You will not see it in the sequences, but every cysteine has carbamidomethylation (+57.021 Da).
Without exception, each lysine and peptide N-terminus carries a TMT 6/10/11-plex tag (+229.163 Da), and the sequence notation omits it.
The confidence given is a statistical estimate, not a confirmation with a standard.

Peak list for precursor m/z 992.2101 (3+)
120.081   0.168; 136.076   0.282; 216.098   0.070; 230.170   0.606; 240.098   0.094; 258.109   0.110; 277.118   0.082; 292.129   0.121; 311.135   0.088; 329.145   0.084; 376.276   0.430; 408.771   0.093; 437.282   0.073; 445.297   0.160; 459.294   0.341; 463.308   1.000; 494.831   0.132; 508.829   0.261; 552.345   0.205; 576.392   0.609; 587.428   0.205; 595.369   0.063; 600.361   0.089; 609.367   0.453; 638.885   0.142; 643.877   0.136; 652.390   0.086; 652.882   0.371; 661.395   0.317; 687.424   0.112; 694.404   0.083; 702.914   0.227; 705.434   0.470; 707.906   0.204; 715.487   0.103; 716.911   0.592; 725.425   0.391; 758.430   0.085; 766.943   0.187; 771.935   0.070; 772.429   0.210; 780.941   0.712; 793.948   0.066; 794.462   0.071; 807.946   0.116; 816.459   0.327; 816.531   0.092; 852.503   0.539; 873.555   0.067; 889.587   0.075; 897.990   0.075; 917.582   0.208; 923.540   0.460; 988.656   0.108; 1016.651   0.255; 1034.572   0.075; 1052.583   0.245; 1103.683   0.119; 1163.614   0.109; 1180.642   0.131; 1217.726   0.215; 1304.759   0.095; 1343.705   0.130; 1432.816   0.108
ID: KQTTVSNSQQAYQEAFEISK (0.99)
PTMs: only the fixed ones; Chemical formula: C122[13C]12H215N30[15N]3O42; Monoisotopic mass: 2973.6016 Da; Error: +2.3 ppm; Backbone bonds with an ion: 19 of 19; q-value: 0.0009; Stretches of unproven order: none
Annotated peaks: [(463.308, "y2"), (780.941, "b10++"), (576.392, "y3"), (230.170, "cleaved tag"), (716.911, "b9++"), (852.503, "y5"), (705.434, "y4"), (923.540, "y6"), (609.367, "b7++"), (376.276, "y1"), (652.882, "b8++"), (459.294, "b4++"), (816.459, "b11++"), (136.076, "imm. Y"), (508.829, "b5++"), (1016.651, "b5"), (1052.583, "y7"), (1217.726, "b7"), (772.429, "b10-NH3++"), (917.582, "b4"), (587.428, "b1"), (552.345, "b6++"), (707.906, "b9-H2O++"), (120.081, "imm. F"), (445.297, "y2-H2O"), (643.877, "b8-H2O++"), (1180.642, "y8"), (1343.705, "y9"), (292.129, "internal YQ"), (1103.683, "b6"), (807.946, "b11-NH3++"), (687.424, "y4-H2O"), (258.109, "internal QE"), (1163.614, "y8-NH3"), (1432.816, "b9"), (988.656, "a5"), (715.487, "b2"), (1304.759, "b8"), (240.098, "internal QE-H2O"), (408.771, "b3++"), (816.531, "b3"), (600.361, "b7-H2O++"), (311.135, "internal QEA-H2O"), (329.145, "internal QEA"), (277.118, "internal FE"), (889.587, "a4"), (1034.572, "y7-H2O"), (897.990, "b12++"), (216.098, "internal SQ"), (771.935, "b10-H2O++")]

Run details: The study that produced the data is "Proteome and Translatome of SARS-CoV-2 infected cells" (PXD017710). The sample was taken from Homo sapiens. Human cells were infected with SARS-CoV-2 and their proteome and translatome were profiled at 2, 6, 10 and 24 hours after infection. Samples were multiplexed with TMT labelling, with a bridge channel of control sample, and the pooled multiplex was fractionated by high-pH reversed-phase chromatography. Conditions of this sample: run type: fraction series; material: cells; fraction: 5. The proteins underwent trypsin digestion. Fragmentation: HCD; instrument: Q Exactive HF.